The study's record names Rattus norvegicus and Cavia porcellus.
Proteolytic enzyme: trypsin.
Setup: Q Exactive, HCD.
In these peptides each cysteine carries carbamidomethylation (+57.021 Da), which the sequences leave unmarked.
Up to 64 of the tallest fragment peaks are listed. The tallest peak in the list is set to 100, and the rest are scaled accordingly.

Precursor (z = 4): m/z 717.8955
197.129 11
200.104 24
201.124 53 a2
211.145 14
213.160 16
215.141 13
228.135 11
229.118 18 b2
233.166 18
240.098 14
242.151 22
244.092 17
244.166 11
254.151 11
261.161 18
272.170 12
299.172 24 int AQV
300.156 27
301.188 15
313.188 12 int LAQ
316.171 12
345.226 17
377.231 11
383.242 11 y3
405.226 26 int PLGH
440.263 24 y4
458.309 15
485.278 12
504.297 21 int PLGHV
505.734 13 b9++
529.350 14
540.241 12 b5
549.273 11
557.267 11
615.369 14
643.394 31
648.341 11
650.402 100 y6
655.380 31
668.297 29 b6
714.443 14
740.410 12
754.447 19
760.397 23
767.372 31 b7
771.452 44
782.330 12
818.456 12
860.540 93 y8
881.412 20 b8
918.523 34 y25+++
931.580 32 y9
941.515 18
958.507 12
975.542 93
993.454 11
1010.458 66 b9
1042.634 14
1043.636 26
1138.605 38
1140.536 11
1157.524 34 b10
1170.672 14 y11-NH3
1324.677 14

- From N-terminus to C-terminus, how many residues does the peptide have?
  It contains 26 residues.

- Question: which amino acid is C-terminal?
  Lysine, written K.

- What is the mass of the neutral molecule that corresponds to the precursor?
  Multiplying (m/z − 1.00728) by 4 gives a neutral mass of 2867.553 Da.

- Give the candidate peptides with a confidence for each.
  DLSSHQVNEFLAQVLQQAPLPLGHVK (confident)